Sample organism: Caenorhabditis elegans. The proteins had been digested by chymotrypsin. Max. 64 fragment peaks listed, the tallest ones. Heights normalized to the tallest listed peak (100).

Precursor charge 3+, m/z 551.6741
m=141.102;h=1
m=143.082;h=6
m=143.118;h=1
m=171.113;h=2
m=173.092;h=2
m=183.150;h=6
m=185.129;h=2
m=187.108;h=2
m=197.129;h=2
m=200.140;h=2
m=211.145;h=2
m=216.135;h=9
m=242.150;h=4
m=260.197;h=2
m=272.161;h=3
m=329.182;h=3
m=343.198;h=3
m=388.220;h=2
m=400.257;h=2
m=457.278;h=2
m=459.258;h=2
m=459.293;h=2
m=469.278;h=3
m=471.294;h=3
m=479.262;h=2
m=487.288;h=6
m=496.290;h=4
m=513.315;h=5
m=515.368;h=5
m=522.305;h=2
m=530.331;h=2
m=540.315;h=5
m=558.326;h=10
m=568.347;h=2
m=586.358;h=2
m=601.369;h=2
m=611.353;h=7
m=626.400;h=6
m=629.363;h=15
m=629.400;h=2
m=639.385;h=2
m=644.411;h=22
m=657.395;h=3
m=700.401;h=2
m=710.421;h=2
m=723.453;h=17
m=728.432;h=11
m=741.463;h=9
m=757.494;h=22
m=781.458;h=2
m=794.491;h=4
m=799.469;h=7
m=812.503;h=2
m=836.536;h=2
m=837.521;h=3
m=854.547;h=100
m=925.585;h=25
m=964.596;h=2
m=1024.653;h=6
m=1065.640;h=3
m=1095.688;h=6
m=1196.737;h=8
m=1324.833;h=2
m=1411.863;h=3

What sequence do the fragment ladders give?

Precursor m/z 551.6741, charge 3+, neutral mass 1652.000 Da.

y series, read from the C-terminus, starting from water plus a proton (19.018):
y2 260.197: +241.179 = a mass that would fit K + L/I
y4 515.368: +255.171 = a mass that would fit R + V
y5 644.411: +129.043 = E
y6 757.494: +113.083 = L/I
y7 854.547: +97.053 = P
y8 925.585: +71.038 = A
y9 1024.653: +99.068 = V
y10 1095.688: +71.035 = A
y11 1196.737: +101.049 = T
y12 1324.833: +128.096 = K
y13 1411.863: +87.030 = S
From the last y ion up to MH+: 241.14 = a mass that would fit L/I + Q

Stepping through the b ions from the N-terminus, beginning from a proton (1.007):
b2 143.082: +142.075 = perhaps A + A
b3 242.150: +99.068 = V
b4 329.182: +87.032 = S
b5 457.278: +128.096 = K
b6 558.326: +101.048 = T
b7 629.363: +71.037 = A
b8 728.432: +99.069 = V
b9 799.469: +71.037 = A

Together the steps give <gap 142.075>VSKTAVAPLE<gap 255.171><gap 241.179>, with each open stretch written as its mass. L is written for L/I.

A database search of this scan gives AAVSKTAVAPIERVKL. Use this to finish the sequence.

AA accounts for the 142.075 gap (calc. 142.074).
RV accounts for the 255.171 gap (calc. 255.170).
KL accounts for the 241.179 gap (calc. 241.179).
Peptide mass: 1651.998 Da (calculated).

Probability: 0.99
Ions assigned:
- 854.547: y7
- 925.585: y8
- 757.494: y6
- 644.411: y5
- 723.453: internal PIERVK
- 629.363: b7
- 728.432: b8
- 558.326: b6
- 216.135: internal SK
- 1196.737: y11
- 611.353: b7-18
- 799.469: b9
- 143.082: b2
- 183.150: internal PI-28
- 1024.653: y9
- 626.400: y5-18
- 1095.688: y10
- 540.315: b6-18
- 513.315: internal ERVK
- 515.368: y4
- 242.150: b3
- 496.290: internal PIER
- 329.182: b4
- 837.521: y7-17
- 343.198: internal TAVA
- 272.161: internal TAV
- 471.294: y13^3+
- 1411.863: y13
- 211.145: internal PI
- 836.536: y7-18
- 260.197: y2
- 710.421: b8-18
- 171.113: internal AV
- 457.278: b5
- 781.458: b9-18
- 173.092: internal TA
- 1324.833: y12
- 400.257: internal KTAV
- 388.220: internal SKTA
- 601.369: a7
- 530.331: a6
- 187.108: internal VS
- 143.118: internal AV-28